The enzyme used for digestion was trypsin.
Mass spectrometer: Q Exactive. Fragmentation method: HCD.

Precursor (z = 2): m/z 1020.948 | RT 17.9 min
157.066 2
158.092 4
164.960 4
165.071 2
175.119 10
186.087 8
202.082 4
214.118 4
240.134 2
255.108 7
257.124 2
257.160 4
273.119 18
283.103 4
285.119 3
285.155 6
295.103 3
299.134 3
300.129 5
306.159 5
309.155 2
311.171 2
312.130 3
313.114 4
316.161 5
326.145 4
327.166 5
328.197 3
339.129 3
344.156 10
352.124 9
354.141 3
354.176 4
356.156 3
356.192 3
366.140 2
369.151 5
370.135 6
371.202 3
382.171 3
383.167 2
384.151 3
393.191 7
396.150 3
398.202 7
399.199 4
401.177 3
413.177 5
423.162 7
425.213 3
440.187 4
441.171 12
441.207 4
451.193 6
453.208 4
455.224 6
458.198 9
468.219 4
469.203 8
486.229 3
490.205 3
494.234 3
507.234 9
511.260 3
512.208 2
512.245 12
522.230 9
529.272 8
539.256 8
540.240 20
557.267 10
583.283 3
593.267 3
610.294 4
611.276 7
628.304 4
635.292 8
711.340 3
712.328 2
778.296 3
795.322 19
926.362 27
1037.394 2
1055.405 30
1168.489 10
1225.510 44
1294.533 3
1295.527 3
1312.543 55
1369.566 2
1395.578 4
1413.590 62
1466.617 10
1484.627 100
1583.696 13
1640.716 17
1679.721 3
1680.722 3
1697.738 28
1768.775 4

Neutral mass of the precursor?
The m/z less the proton mass (1.00728), all multiplied by 2, is 2039.881 Da.

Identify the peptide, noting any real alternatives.
  ASNAGGVATSGLEMC(+57.02)QNSMR | 99%

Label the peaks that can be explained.
y1-NH3 at 158.092 | y1 at 175.119 | internal-NA at 186.087 | internal-SN at 202.082 | internal-GGV at 214.118 | b3-H2O at 255.108 | b3 at 273.119 | internal-AGGV at 285.155 | internal-NAGG at 300.129 | y2 at 306.159 | a4 at 316.161 | b4-H2O at 326.145 | b4 at 344.156 | b5-H2O at 383.167 | b5-NH3 at 384.151 | y3 at 393.191 | b5 at 401.177 | b6-H2O at 440.187 | b6-NH3 at 441.171 | b6 at 458.198 | y4-NH3 at 490.205 | y4 at 507.234 | a7 at 529.272 | b7-H2O at 539.256 | b7-NH3 at 540.240 | b7 at 557.267 | b8-H2O at 610.294 | b8-NH3 at 611.276 | b8 at 628.304 | y5 at 635.292 | b9-H2O at 711.340 | b9-NH3 at 712.328 | y6-NH3 at 778.296 | y6 at 795.322 | y7 at 926.362 | y8-H2O at 1037.394 | y8 at 1055.405 | y9 at 1168.489 | y10 at 1225.510 | y11-H2O at 1294.533 | y11-NH3 at 1295.527 | y11 at 1312.543 | y12-H2O at 1395.578 | y12 at 1413.590 | y13-H2O at 1466.617 | y13 at 1484.627 | y14 at 1583.696 | y15 at 1640.716 | y16-H2O at 1679.721 | y16-NH3 at 1680.722 | y16 at 1697.738 | y17 at 1768.775

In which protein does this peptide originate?
Glutamate dehydrogenase (Cthe_0374, A3DCD3, Acetivibrio thermocellus), residues 368 to 387.

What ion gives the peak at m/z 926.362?
Ion: y7. m/z: 926.362. Corresponds to the last 7 residues (MCQNSMR), charge 1+.

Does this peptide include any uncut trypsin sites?
It has none.

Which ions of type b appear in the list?
b3, b4, b5, b6, b7 and b8.